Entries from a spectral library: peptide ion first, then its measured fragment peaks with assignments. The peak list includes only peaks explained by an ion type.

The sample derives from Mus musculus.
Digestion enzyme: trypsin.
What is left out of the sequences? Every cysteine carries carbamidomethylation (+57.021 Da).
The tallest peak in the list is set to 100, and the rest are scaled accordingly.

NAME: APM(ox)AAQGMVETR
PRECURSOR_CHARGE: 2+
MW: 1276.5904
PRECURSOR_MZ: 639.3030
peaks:
141.102   37 (a(2));
175.119   29 (y(1));
276.166   40 (y(2));
316.131   32 (b(3));
387.170   31 (b(4));
571.783   65 (y(11)-64^2);
603.785   86 (y(11)^2);
607.304   56 (p-64^2);
692.339   100 (y(6));
820.400   85 (y(7));
891.437   91 (y(8));
962.471   98 (y(9));
1045.512   49 (y(10)-64);
1109.503   29 (y(10))
Chance of being right: 0.99